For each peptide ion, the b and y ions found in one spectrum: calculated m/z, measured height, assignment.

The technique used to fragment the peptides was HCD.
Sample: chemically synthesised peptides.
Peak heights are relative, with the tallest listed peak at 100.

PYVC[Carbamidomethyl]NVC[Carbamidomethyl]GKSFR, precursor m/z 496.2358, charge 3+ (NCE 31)
175.119 | 12 = y(1)
261.123 | 46 = b(2)
269.161 | 2 = y(4)++
297.672 | 4 = y(5)++
322.187 | 6 = y(2)
360.192 | 11 = b(3)
377.687 | 15 = y(6)++
409.219 | 31 = y(3)
427.221 | 7 = y(7)++
484.243 | 14 = y(8)++
520.222 | 9 = b(4)
537.314 | 8 = y(4)
564.258 | 94 = y(9)++
594.336 | 54 = y(5)
613.792 | 100 = y(10)++
634.265 | 17 = b(5)
695.324 | 64 = y(11)++
733.334 | 7 = b(6)
754.366 | 86 = y(6)
853.435 | 20 = y(7)
967.478 | 32 = y(8)
1127.508 | 26 = y(9)

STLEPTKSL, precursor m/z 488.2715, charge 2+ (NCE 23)
132.102 | 4 = y(1)
189.087 | 19 = b(2)
219.134 | 7 = y(2)
273.168 | 3 = y(5)++
302.171 | 9 = b(3)
347.229 | 3 = y(3)
394.232 | 12 = y(7)++
422.724 | 2 = b(8)++
431.214 | 23 = b(4)
444.755 | 2 = y(8)++
448.277 | 2 = y(4)
545.329 | 100 = y(5)
674.372 | 28 = y(6)
757.409 | 3 = b(7)
787.456 | 26 = y(7)
844.441 | 6 = b(8)

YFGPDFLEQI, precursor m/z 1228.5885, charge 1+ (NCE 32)
260.160 | 43 = y(2)
311.139 | 79 = b(2)
368.160 | 60 = b(3)
580.240 | 100 = b(5)
727.309 | 87 = b(6)
840.393 | 79 = b(7)
861.435 | 62 = y(7)
918.457 | 79 = y(8)
969.435 | 72 = b(8)
1097.494 | 15 = b(9)

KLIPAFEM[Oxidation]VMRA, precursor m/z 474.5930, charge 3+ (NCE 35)
238.636 | 2 = y(4)++
242.186 | 13 = b(2)
246.156 | 22 = y(2)
312.154 | 5 = y(5)++
355.270 | 68 = b(3)
377.197 | 76 = y(3)
450.209 | 3 = y(7)++
452.323 | 12 = b(4)
476.265 | 100 = y(4)
523.360 | 95 = b(5)
534.254 | 19 = y(9)++
623.300 | 55 = y(5)
670.429 | 33 = b(6)
752.343 | 31 = y(6)
799.471 | 17 = b(7)
899.411 | 12 = y(7)
946.507 | 4 = b(8)
970.448 | 7 = y(8)

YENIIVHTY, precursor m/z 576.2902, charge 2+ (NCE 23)
182.081 | 6 = y(1)
283.129 | 8 = y(2)
293.113 | 70 = b(2)
407.156 | 33 = b(3)
420.188 | 22 = y(3)
430.237 | 5 = y(7)++
435.229 | 2 = b(7)++
485.753 | 6 = b(8)++
494.759 | 3 = y(8)++
519.256 | 25 = y(4)
520.240 | 29 = b(4)
632.340 | 67 = y(5)
633.324 | 19 = b(5)
732.393 | 4 = b(6)
745.424 | 21 = y(6)
859.467 | 100 = y(7)
869.452 | 6 = b(7)
970.499 | 5 = b(8)
988.510 | 16 = y(8)

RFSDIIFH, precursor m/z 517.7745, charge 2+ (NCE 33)
156.077 | 100 = y(1)
303.145 | 28 = y(2)
416.229 | 2 = y(3)
506.236 | 35 = b(4)
529.313 | 2 = y(4)
619.320 | 34 = b(5)
732.404 | 38 = b(6)
879.472 | 31 = b(7)

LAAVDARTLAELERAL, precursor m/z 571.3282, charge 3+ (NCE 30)
132.102 | 4 = y(1)
185.128 | 26 = b(2)
256.166 | 10 = b(3)
355.234 | 1 = b(4)
359.240 | 2 = y(3)
488.283 | 3 = y(4)
601.367 | 5 = y(5)
621.862 | 33 = y(11)++
679.375 | 35 = y(12)++
728.910 | 23 = y(13)++
730.409 | 3 = y(6)
755.423 | 1 = b(14)++
764.428 | 100 = y(14)++
798.447 | 2 = b(8)
799.947 | 51 = y(15)++
801.446 | 4 = y(7)
914.531 | 2 = y(8)

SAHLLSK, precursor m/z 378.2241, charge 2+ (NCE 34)
147.113 | 44 = y(1)
159.076 | 12 = b(2)
234.145 | 66 = y(2)
296.135 | 100 = b(3)
299.190 | 75 = y(5)++
334.708 | 14 = y(6)++
347.229 | 39 = y(3)
409.219 | 45 = b(4)
460.313 | 38 = y(4)
522.303 | 11 = b(5)
597.372 | 22 = y(5)
609.336 | 3 = b(6)
668.409 | 3 = y(6)

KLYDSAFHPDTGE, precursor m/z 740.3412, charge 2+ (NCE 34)
148.060 | 16 = y(1)
205.082 | 12 = y(2)
242.186 | 22 = b(2)
306.130 | 24 = y(3)
405.250 | 10 = b(3)
421.157 | 8 = y(4)
481.740 | 6 = b(8)++
518.209 | 100 = y(5)
520.277 | 12 = b(4)
587.780 | 16 = b(10)++
607.309 | 4 = b(5)
655.268 | 30 = y(6)
666.815 | 4 = b(12)++
678.346 | 6 = b(6)
802.337 | 8 = y(7)
825.414 | 16 = b(7)
873.374 | 6 = y(8)
960.406 | 16 = y(9)
962.473 | 30 = b(8)
1075.433 | 14 = y(10)
1238.496 | 30 = y(11)
1351.580 | 10 = y(12)

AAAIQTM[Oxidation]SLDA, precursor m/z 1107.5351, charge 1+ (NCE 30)
143.081 | 14 = b(2)
214.119 | 100 = b(3)
327.203 | 55 = b(4)
405.198 | 8 = y(4)
455.261 | 29 = b(5)
552.233 | 25 = y(5)
556.309 | 29 = b(6)
653.281 | 26 = y(6)
703.344 | 11 = b(7)
790.376 | 13 = b(8)

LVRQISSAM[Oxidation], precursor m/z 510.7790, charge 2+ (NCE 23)
166.053 | 100 = y(1)
213.160 | 8 = b(2)
237.090 | 34 = y(2)
324.122 | 22 = y(3)
369.261 | 6 = b(3)
392.737 | 2 = b(7)++
411.154 | 33 = y(4)
428.256 | 6 = b(8)++
497.319 | 5 = b(4)
524.238 | 4 = y(5)
610.404 | 54 = b(5)
652.297 | 3 = y(6)
697.436 | 34 = b(6)
784.468 | 32 = b(7)
808.398 | 23 = y(7)
855.505 | 99 = b(8)
907.467 | 2 = y(8)

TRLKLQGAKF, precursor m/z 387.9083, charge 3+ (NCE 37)
166.086 | 80 = y(1)
183.113 | 4 = y(3)++
186.124 | 2 = b(3)++
250.171 | 4 = b(4)++
258.156 | 66 = b(2)
294.181 | 29 = y(2)
306.713 | 20 = b(5)++
365.218 | 7 = y(3)
370.742 | 5 = b(6)++
371.240 | 46 = b(3)
422.240 | 15 = y(4)
434.772 | 3 = b(8)++
499.335 | 100 = b(4)
550.298 | 5 = y(5)
612.419 | 12 = b(5)
663.382 | 3 = y(6)
740.478 | 15 = b(6)
797.499 | 14 = b(7)
868.536 | 11 = b(8)

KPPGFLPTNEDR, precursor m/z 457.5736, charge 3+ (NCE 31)
175.119 | 31 = y(1)
226.155 | 13 = b(2)
290.146 | 20 = y(2)
320.694 | 2 = b(6)++
366.170 | 60 = y(6)++
369.221 | 3 = b(7)++
380.229 | 9 = b(4)
419.188 | 12 = y(3)
422.712 | 1 = y(7)++
527.298 | 92 = b(5)
533.231 | 57 = y(4)
634.279 | 68 = y(5)
640.382 | 55 = b(6)
731.332 | 100 = y(6)

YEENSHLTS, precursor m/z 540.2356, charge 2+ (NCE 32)
106.050 | 13 = y(1)
207.098 | 30 = y(2)
293.113 | 100 = b(2)
380.648 | 16 = b(6)++
457.241 | 24 = y(4)
544.273 | 18 = y(5)
658.315 | 28 = y(6)
760.290 | 27 = b(6)
787.358 | 83 = y(7)
873.374 | 12 = b(7)
916.401 | 63 = y(8)